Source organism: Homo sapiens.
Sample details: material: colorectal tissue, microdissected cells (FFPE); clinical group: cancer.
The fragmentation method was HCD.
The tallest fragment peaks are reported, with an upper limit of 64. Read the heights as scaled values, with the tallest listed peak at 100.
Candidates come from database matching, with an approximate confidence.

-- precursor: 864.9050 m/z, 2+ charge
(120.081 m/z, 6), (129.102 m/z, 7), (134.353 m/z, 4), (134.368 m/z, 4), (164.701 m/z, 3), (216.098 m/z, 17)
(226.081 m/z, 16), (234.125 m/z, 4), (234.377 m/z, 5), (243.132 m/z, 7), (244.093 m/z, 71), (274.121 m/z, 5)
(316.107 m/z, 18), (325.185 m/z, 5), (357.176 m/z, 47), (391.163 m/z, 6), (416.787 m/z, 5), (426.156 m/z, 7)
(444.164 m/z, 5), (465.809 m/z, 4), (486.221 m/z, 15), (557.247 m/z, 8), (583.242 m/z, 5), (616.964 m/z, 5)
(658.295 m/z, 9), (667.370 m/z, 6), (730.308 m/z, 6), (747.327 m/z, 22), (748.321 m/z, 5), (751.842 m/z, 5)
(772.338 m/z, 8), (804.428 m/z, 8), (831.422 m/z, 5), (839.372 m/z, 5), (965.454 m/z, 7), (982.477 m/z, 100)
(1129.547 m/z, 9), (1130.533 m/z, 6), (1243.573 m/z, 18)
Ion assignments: 316.11 is y2 | 444.16 is y3 | 557.25 is y4 | 658.30 is y5 | 772.34 is y6 | 982.48 is y8 | 1129.55 is y9 | 1243.57 is y10 | 244.09 is b2 | 357.18 is b3 | 486.22 is b4 | 747.33 is b6 | 426.16 is y3-H2O | 965.45 is y8-NH3 | 226.08 is b2-H2O | 583.24 is b5-NH3 | 730.31 is b6-NH3 | 216.10 is a2 | 243.13 is internal EL | 325.19 is internal PLN | 391.16 is internal ENF | 120.08 is immonium F
Match: NELENFPLNTIQHC[+57.0215] (near certain)
Formula: C74H113N21O25S; Precursor error: +1.0 ppm; Explained intensity: 83%; Organism: Homo sapiens; Precursor neutral mass: 1727.795 Da